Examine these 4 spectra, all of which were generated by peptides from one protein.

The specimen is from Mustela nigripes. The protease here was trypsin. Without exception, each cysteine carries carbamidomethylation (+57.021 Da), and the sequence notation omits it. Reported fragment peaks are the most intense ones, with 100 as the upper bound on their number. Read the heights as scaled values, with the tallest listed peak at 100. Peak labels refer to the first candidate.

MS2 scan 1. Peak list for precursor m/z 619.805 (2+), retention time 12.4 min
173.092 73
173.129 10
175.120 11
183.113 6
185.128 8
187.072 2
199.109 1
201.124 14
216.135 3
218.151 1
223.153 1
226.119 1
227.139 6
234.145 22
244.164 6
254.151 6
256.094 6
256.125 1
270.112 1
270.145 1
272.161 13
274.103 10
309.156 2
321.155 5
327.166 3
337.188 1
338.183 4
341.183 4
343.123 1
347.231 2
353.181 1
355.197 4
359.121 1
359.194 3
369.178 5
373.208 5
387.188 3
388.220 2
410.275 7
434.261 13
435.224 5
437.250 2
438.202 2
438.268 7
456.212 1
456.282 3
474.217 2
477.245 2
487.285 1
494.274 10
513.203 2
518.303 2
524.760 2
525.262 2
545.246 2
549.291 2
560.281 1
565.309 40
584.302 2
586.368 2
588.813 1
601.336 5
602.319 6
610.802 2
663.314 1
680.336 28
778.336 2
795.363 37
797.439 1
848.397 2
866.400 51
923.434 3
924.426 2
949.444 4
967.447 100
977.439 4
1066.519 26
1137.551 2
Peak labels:
  175.120 y1 +R
  338.183 y2 +Y
  437.250 y3 +V
  494.274 y4 +G
  565.309 y5 +A
  680.336 y6 +D
  795.363 y7 +D
  866.400 y8 +A
  967.447 y9 +T
  1066.519 y10 +V
  1137.551 y11 +A
  173.092 b2 +TA
  272.161 b3 +V
  373.208 b4 +T
  321.155 y2-NH3
  477.245 y4-NH3
  663.314 y6-NH3
  778.336 y7-NH3
  848.397 y8-H2O
  949.444 y9-H2O
  524.760 y10-H2O++
  560.281 y11-H2O++
  254.151 b3-H2O
  355.197 b4-H2O
  244.164 a3
  610.802 prec-H2O++
  173.129 VT-CO internal
  183.113 VT-H2O internal
  187.072 AD internal
  201.124 VT internal
  359.121 DDAG internal
  387.188 VTAD internal
  525.262 y10-H2O++ M+1
Candidate: TAVTADDAGVYR
Match confidence: 0.99

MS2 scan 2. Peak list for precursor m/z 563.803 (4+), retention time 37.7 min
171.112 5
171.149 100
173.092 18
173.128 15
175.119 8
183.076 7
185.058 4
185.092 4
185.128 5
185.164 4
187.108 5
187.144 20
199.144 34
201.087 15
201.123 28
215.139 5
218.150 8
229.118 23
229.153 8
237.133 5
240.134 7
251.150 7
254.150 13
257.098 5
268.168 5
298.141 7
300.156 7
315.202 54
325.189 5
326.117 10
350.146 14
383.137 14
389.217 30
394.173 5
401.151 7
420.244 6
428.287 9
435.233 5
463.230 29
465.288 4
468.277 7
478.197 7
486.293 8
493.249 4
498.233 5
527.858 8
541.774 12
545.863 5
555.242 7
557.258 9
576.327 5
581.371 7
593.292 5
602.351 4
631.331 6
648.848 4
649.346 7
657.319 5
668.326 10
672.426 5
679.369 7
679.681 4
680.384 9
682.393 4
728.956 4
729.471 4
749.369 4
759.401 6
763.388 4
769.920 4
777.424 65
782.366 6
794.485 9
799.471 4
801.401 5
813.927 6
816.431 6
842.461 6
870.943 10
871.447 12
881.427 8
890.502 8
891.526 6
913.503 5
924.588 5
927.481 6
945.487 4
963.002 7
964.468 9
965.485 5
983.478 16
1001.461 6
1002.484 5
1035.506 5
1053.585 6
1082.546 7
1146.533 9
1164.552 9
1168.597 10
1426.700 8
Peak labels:
  218.150 y2 +AK
  315.202 y3 +P
  428.287 y4 +L
  777.424 y7 +PDH
  389.217 y7++
  890.502 y8 +L
  1053.585 y9 +Y
  1168.597 y10 +D
  648.848 y11++ +K
  769.920 y13++ +LE
  870.943 y15++ +DS
  927.481 y16++ +L
  963.002 y17++ +A
  199.144 b2 +VV
  201.123 y2-NH3
  171.149 a2
  300.156 VEA internal
  350.146 PDH internal
  463.230 LPDH internal
  871.447 y15++ M+1
Candidate: VVEALDSLEKDYLPDHLPAK
Match confidence: 0.99

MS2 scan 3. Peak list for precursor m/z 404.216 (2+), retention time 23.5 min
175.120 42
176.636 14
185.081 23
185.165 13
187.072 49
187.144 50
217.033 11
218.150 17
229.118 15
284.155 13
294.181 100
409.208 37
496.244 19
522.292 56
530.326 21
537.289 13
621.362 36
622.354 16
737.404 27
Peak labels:
  294.181 y2 +FK
  409.208 y3 +D
  522.292 y4 +L
  621.362 y5 +V
  187.072 b2 +DA
  496.244 b5-H2O
  229.118 LD internal
Candidate: DAVLDFK
Match confidence: 0.99

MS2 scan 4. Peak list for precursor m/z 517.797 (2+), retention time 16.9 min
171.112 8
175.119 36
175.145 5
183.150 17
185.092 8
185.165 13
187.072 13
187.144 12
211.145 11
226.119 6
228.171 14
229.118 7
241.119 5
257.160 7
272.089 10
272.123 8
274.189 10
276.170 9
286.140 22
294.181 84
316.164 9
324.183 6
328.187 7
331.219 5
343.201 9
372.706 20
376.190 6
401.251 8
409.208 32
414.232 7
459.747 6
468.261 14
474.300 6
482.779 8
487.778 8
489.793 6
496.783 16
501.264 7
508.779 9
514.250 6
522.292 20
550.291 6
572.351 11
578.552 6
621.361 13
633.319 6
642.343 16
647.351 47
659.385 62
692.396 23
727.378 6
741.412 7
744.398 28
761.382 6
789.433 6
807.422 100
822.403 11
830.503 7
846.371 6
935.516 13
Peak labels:
  294.181 y2 +FK
  409.208 y3 +D
  522.292 y4 +L
  621.361 y5 +V
  692.396 y6 +A
  807.422 y7 +D
  935.516 y8 +K
  468.261 y8++
  228.171 b2 +VK
  343.201 b3 +D
  414.232 b4 +A
  257.160 b5++ +V
  741.412 b7 +LD
  276.170 y2-H2O
  459.747 y8-NH3++
  211.145 b2-NH3
  286.140 DAV internal
  328.187 VLD internal
Candidate: VKDAVLDFK
Match confidence: 0.99

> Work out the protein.
Izumo sperm-egg fusion protein 1 isoform X1 (IZUMO1, A0A8U0RYE2, Mustela putorius).

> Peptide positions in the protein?
VVEALDSLEKDYLPDHLPAK (29-48), VKDAVLDFK (57-65), DAVLDFK (59-65), TAVTADDAGVYR (335-346).

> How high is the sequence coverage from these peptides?
The peptides cover 41 of the 474 residues, i.e. 9%.